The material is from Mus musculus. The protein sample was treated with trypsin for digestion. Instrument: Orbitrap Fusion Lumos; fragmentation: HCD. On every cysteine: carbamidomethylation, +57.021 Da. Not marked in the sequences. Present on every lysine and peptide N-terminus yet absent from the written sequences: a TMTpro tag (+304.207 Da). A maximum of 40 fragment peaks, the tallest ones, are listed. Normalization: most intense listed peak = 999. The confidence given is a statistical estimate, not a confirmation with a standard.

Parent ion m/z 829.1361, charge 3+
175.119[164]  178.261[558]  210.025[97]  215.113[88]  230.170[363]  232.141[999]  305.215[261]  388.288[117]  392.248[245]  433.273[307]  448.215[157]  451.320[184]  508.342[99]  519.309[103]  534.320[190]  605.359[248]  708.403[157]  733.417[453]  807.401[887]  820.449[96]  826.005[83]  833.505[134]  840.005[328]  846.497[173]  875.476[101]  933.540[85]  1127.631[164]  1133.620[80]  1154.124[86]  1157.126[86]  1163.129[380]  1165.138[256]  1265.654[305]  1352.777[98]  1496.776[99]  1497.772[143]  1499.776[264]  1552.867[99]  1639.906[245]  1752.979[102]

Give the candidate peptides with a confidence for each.
QTAQISAELKPYVTDGR (confidence 0.99)

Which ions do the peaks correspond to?
232.141 (y2), 807.401 (y7), 733.417 (b4), 840.005 (b10++), 433.273 (b1), 305.215 (cleaved tag), 605.359 (b3), 1639.906 (y12), 534.320 (b2), 846.497 (b5), 1127.631 (b15++), 175.119 (y1), 448.215 (y4), 1752.979 (y13), 1552.867 (y11), 1352.777 (y9), 820.449 (y12++), 215.113 (y2-NH3), 933.540 (b6), 1133.620 (b8)

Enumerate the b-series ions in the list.
b1, b2, b3, b4, b5, b6, b8, b10 and b15.

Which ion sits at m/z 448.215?
Peak at m/z 448.215, assigned y4: the last 4 residues (TDGR), charge 1+.

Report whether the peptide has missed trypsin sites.
No.

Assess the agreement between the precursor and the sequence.
Since the calculated m/z is 829.1351, the error works out to +1.3 ppm.